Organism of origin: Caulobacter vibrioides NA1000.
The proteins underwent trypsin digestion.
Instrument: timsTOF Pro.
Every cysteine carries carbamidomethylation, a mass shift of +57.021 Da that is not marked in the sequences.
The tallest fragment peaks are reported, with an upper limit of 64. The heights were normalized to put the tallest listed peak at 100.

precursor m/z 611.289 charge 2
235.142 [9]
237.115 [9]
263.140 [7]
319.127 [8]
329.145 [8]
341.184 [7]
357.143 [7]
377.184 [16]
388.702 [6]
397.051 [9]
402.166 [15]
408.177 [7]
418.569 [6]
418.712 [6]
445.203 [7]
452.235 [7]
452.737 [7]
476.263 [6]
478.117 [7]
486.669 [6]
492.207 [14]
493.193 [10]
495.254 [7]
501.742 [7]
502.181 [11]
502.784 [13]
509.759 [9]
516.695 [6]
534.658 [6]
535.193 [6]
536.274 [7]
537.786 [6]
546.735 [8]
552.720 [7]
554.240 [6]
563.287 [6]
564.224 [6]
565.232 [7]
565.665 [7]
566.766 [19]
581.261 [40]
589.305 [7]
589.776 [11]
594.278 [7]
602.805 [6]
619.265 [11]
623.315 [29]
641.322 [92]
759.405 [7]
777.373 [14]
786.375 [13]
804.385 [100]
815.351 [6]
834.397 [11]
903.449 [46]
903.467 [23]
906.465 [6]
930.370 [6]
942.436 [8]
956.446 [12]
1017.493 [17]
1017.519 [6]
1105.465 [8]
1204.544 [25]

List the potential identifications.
{"GKDSGPVYVNDA": 0.99}

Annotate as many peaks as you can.
235.142 [int VY-CO], 263.140 [int VY], 319.127 [y3+], 329.145 [int VND], 341.184 [int SGPV], 377.184 [int YVN], 445.203 [b5+], 452.235 [b9++], 452.737 [b9++ isotope], 492.207 [int YVND], 564.224 [y5-NH3+], 566.766 [b11++], 581.261 [y5+], 623.315 [b7-H2O+], 641.322 [b7+], 777.373 [y7+], 786.375 [b8-H2O+], 804.385 [b8+], 834.397 [y8+], 903.449 [b9+], 1017.493 [b10+]

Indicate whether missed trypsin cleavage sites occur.
1 in total, after K2.